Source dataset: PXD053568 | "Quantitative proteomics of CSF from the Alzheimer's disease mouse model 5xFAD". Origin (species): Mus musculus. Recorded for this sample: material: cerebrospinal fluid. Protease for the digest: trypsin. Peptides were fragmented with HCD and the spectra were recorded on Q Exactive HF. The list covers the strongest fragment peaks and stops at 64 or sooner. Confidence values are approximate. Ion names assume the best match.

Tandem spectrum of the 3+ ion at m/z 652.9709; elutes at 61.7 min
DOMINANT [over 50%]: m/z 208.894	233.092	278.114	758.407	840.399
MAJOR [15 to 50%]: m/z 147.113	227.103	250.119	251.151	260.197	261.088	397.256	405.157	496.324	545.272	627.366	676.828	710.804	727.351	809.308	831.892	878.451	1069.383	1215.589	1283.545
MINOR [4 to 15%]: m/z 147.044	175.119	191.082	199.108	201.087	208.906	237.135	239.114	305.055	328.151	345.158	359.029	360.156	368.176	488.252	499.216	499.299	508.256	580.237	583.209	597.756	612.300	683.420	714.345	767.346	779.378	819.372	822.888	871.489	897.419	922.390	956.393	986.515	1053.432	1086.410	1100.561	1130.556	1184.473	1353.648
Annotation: 147.113 = y1; 260.197 = y2; 397.256 = y3; 496.324 = y4; 627.366 = y5; 758.407 = y6; 871.489 = y7; 986.515 = y8; 1100.561 = y9; 1215.589 = y10; 676.828 = y11²⁺; 727.351 = y12²⁺; 840.399 = y14²⁺; 897.419 = y15²⁺; 278.114 = b2; 1086.410 = b9; 831.892 = y14-NH3²⁺; 261.088 = b2-NH3; 1069.383 = b9-NH3; 250.119 = a2; 199.108 = internal PE-CO; 227.103 = internal PE; 237.135 = internal VH; 239.114 = internal TH; 251.151 = internal HL; 328.151 = internal PET; 360.156 = internal DIM; 368.176 = internal MVH; 499.216 = internal MMVH; 580.237 = internal PETHD
Suggested sequence: YNPETHDNDIMMVHLK, firm
Elemental formula: C84H129N23O27S2 | Mass error: +2.0 ppm | Measured neutral mass: 1955.891 Da | Residues whose order the peaks leave open: P3-E4